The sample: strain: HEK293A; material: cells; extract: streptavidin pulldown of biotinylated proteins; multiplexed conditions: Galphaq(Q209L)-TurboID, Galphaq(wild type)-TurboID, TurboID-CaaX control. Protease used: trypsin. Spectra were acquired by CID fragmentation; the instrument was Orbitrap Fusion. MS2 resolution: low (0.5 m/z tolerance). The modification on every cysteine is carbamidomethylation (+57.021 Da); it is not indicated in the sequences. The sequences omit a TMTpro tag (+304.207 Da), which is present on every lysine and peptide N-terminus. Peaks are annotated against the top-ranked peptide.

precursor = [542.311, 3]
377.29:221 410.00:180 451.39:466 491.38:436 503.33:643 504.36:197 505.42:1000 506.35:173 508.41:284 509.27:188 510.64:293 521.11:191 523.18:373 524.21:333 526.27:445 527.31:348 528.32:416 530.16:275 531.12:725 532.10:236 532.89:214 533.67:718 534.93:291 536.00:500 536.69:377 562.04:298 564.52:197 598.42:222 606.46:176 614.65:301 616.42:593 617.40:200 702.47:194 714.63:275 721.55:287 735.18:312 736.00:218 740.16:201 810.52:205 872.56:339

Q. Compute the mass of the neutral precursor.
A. 1623.911 Da, i.e. (m/z − 1.00728) × 3.

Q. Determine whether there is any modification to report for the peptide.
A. Modifications to report: none.

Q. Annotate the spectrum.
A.
y6 2+	377.29
y4	503.33
y4 isotope	504.36
b6 2+	505.42
prec-H2O 3+	536.69
b7 2+	562.04
y5	616.42
y5 isotope	617.40
b3	702.47
y7	810.52
b5	872.56

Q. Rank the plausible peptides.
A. FYSLGHLSIQR
Confidence: fairly confident

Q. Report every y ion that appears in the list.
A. y4, y5, y6 and y7.

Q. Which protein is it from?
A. Vang-like protein 1 (VANGL1, Q8TAA9), residues 264 to 274.